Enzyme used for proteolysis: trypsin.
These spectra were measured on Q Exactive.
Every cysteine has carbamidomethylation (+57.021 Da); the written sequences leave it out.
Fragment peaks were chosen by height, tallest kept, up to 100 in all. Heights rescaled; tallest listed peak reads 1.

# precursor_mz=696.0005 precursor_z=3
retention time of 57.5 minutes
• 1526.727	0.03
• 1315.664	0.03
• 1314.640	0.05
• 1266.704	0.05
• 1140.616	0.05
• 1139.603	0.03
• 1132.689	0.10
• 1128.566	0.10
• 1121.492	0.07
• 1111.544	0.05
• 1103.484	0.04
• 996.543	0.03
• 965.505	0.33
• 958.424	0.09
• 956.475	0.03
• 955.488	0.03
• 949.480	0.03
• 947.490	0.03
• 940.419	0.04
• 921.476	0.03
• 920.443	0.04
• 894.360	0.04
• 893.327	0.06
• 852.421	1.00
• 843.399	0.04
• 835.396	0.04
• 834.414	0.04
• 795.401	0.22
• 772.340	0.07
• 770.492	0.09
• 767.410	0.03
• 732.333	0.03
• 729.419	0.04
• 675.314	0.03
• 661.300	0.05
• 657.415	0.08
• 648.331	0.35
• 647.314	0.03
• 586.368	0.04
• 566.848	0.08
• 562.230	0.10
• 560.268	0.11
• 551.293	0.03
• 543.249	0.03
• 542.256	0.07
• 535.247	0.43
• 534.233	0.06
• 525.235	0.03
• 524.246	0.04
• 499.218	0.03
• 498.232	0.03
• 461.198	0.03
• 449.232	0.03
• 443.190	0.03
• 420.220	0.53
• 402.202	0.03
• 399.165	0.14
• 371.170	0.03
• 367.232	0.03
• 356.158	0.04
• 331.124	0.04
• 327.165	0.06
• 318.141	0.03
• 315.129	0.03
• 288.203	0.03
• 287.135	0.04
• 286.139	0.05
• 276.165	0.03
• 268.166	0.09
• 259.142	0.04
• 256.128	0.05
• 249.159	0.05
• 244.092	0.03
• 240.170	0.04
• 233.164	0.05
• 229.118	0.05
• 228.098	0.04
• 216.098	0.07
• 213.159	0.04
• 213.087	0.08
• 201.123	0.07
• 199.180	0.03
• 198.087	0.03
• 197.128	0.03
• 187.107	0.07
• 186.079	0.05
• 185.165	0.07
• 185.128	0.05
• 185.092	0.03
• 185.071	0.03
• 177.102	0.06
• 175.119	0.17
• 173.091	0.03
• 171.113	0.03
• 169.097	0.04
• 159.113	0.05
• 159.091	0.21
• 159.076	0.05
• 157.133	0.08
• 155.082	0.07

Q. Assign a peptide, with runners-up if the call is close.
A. VSSASQPDWYIGFLDGSTR [confident]

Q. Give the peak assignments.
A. 175.119 y1; 276.165 y2; 420.220 y4; 535.247 y5; 648.331 y6; 795.401 y7; 852.421 y8; 965.505 y9; 1128.566 y10; 1314.640 y11; 1526.727 y13; 187.107 b2; 560.268 b6; 772.340 b8; 958.424 b9; 1121.492 b10; 259.142 y2-NH3; 834.414 y8-H2O; 835.396 y8-NH3; 947.490 y9-H2O; 1111.544 y10-NH3; 169.097 b2-H2O; 256.128 b3-H2O; 327.165 b4-H2O; 542.256 b6-H2O; 940.419 b9-H2O; 1103.484 b10-H2O; 159.113 a2; 159.076 int. SA; 171.113 int. IG; 185.092 int. PD-CO; 198.087 int. SQ-H2O; 201.123 int. LD-CO; 213.087 int. PD; 216.098 int. SQ; 229.118 int. LD; 286.139 int. LDG; 287.135 int. ASQ; 399.165 int. PDW; 562.230 int. PDWY; 675.314 int. PDWYI; 732.333 int. PDWYIG; 159.091 immonium W

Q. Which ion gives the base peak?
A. The peak at m/z 852.421 is the ion y8, which here means the last 8 residues (GFLDGSTR), charge 1+.

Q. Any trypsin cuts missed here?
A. Zero.